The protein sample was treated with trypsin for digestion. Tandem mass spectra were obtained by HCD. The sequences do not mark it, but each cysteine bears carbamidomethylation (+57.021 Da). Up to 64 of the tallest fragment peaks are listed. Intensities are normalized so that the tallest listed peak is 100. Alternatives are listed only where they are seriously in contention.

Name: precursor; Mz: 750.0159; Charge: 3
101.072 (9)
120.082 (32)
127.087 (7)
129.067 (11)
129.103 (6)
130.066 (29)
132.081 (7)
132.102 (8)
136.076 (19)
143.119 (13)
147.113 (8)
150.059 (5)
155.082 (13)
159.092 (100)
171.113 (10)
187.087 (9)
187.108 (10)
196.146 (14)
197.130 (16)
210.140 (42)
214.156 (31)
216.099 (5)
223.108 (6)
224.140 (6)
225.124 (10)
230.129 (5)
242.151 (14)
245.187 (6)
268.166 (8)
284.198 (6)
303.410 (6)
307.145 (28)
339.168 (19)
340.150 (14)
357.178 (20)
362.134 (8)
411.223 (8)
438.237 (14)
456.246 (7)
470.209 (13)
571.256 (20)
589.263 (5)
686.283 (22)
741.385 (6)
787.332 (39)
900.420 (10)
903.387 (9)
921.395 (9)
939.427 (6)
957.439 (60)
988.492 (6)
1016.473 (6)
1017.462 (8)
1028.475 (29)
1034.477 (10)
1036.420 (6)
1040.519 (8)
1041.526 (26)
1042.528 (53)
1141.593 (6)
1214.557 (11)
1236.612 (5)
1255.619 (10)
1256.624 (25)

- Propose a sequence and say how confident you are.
  1. GASYNLEDALWAGLTDTYCK, 99%

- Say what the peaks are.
  147.113: y1, 307.145: y2, 470.209: y3, 571.256: y4, 686.283: y5, 787.332: y6, 900.420: y7, 957.439: y8, 1028.475: y9, 1214.557: y10, 129.067: b2, 216.099: b3, 921.395: b9, 1034.477: b10, 129.103: y1-H2O, 939.427: y8-H2O, 589.263: b6-NH3, 903.387: b9-H2O, 1016.473: b10-H2O, 1017.462: b10-NH3, 101.072: a2, 143.119: internal GL-CO, 171.113: internal GL, 242.151: internal AGL, 339.168: internal NLE-H2O, 357.178: internal NLE, 136.076: Imm-Y, 159.092: Imm-W